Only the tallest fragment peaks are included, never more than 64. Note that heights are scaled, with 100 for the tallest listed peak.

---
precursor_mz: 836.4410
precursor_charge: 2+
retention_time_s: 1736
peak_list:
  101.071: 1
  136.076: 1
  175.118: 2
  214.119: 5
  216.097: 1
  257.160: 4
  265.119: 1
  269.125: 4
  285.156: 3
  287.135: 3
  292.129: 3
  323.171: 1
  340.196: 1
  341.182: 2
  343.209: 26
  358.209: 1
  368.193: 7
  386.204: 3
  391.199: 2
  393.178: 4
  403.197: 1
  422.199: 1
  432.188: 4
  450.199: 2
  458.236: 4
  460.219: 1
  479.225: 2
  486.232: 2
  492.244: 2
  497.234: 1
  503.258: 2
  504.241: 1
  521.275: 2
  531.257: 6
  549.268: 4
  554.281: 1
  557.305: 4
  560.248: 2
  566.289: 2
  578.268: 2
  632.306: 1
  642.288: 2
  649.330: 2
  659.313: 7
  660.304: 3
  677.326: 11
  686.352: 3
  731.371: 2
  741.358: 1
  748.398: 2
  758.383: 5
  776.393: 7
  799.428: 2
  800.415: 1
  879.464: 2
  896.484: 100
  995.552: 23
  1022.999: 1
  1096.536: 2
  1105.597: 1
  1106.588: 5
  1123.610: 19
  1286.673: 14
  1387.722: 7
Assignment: VGGATYQVPLEVDPAR
Certainty: confident, 99%
PTMs: none | Formula: C74H118N20O24 | Bond coverage: 12 of 15 | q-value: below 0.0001 | Protein's organism: Akkermansia muciniphila
Peak annotations:
175.118 y1
343.209 y3
458.236 y4
557.305 y5
686.352 y6
799.428 y7
896.484 y8
995.552 y9
1123.610 y10
1286.673 y11
1387.722 y12
214.119 b3
285.156 b4
386.204 b5
549.268 b6
677.326 b7
776.393 b8
879.464 y8-NH3
1105.597 y10-H2O
1106.588 y10-NH3
368.193 b5-H2O
531.257 b6-H2O
659.313 b7-H2O
660.304 b7-NH3
257.160 a4
358.209 a5
521.275 a6
649.330 a7
748.398 a8
265.119 internal TY
287.135 internal GGAT
292.129 internal YQ
391.199 internal YQV
393.178 internal TYQ
492.244 internal TYQV
554.281 internal PLEVD
101.071 immonium Q
136.076 immonium Y

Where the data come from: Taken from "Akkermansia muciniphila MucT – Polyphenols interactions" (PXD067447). The sample was obtained from Akkermansia muciniphila ATCC BAA-835. Sample conditions: strain: MucT (ATCC BAA-835); material: cells; medium: basal medium; treatment: vehicle control; time: 12 h. Proteins were cut into peptides with trypsin. Spectra were acquired by HCD fragmentation; the instrument was Orbitrap Exploris 480.